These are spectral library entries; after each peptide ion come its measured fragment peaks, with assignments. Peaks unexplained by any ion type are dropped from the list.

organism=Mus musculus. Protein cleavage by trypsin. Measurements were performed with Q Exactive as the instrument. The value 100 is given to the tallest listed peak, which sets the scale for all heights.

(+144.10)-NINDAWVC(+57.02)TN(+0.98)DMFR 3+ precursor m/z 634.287
[
672.344 [100] b5
601.307 [99] b4
159.092 [88] imm W
568.255 [52] y4
453.228 [43] y3
944.360 [36] y7
683.282 [35] y5
784.330 [31] y6
175.119 [30] y1
259.152 [17] b1
120.081 [16] imm F
486.279 [16] b3
858.423 [14] b6
830.429 [14] a6
372.236 [14] b2
145.108 [12] tag ion
133.043 [11] imm C(cam)
1043.430 [11] y8
305.161 [11] y2-NH3
322.187 [7] y2
644.349 [6] a5
158.092 [6] y1-NH3
666.257 [5] y5-NH3
927.337 [5] y7-NH3
584.279 [5] b4-NH3
655.318 [4] b5-NH3
344.242 [4] a2
]
Confidence in the match: confident, 99%

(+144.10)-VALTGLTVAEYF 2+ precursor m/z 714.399
[
136.076 [100] imm Y
782.490 [77] b7-H2O
586.369 [47] b5
699.453 [39] b6
800.500 [34] b7
428.299 [27] b3
329.149 [20] y2
120.081 [17] imm F
166.086 [14] y1
568.358 [14] b5-H2O
201.087 [13] int AE
529.347 [13] b4
671.458 [13] a6
315.215 [13] b2
881.559 [12] b8-H2O
511.336 [11] b4-H2O
265.118 [9] int EY-CO
400.304 [9] a3
970.606 [8] b9
171.113 [5] int GL
254.150 [4] int LTG-H2O
244.177 [4] b1
272.160 [4] int LTG
102.055 [4] imm E
145.108 [4] tag ion
173.092 [4] int AE-CO
201.123 [3] int TV
899.569 [3] b8
173.129 [3] int TV-CO
772.506 [3] a7
143.118 [2] int GL-CO
1099.649 [2] b10
300.154 [2] int VAE
293.113 [2] int EY
]
Confidence in the match: confident, 99%

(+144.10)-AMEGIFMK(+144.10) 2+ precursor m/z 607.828
[
291.214 [100] y1
145.108 [53] tag ion
120.081 [41] imm F
569.324 [39] y3
533.250 [36] b4
422.255 [33] y2
739.429 [26] y5
646.337 [18] b5
216.145 [17] b1
476.231 [16] b3
999.514 [13] y7
868.474 [11] y6
618.342 [9] a5
347.188 [8] b2
]
Confidence in the match: confident, 99%

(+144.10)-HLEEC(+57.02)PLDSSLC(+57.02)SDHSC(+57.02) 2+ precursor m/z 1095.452
[
110.071 [100] imm H
225.098 [51] int HS
282.167 [51] b1
524.294 [44] b3
403.138 [42] y3
326.171 [40] int PLD
813.369 [39] b5
145.109 [38] tag ion
653.335 [36] b4
385.128 [35] y3-H2O
340.125 [29] int SDH
395.252 [23] b2
500.156 [21] y4-H2O
266.080 [21] y2
765.227 [20] y6
371.174 [17] int C(+57.02)PL
322.114 [16] int SDH-H2O
587.191 [15] y5-H2O
486.202 [15] int C(+57.02)PLD
253.093 [15] int DH
605.199 [14] y5
413.202 [14] int PLDS
785.374 [13] a5
496.299 [11] a3
1138.528 [11] b8
243.134 [11] int LE
518.166 [11] y4
274.122 [10] int LC(+57.02)
207.088 [10] int HS-H2O
183.149 [10] int PL-CO
179.048 [10] y1
215.138 [9] int LE-CO
254.173 [8] a1
427.153 [8] int SDHS
211.144 [8] int PL
]
Confidence in the match: confident, 99%

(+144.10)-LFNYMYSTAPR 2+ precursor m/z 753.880
[
255.145 [100] y2-NH3
145.108 [89] tag ion
1249.567 [80] y10
519.305 [61] b3
1102.499 [55] y9
258.193 [54] b1
682.368 [49] b4
825.393 [45] y7
272.172 [45] y2
988.456 [41] y8
136.076 [37] imm Y
694.352 [37] y6
175.119 [33] y1
230.198 [33] a1
425.182 [28] int FNY
654.374 [28] a4
262.119 [26] int FN
813.408 [22] b5
531.288 [20] y5
343.208 [20] y3
409.154 [19] int NYM
326.182 [19] y3-NH3
278.113 [18] int NY
295.111 [16] int YM
158.092 [14] y1-NH3
250.118 [13] int NY-CO
491.308 [13] a3
267.116 [12] int YM-CO
444.256 [12] y4
120.081 [11] imm F
1085.472 [11] y9-NH3
405.262 [11] b2
112.087 [8] imm R-NH3
1232.546 [7] y10-NH3
104.053 [6] imm M
556.223 [6] int FNYM
976.472 [5] b6
1231.555 [5] y10-H2O
]
Confidence in the match: confident, 99%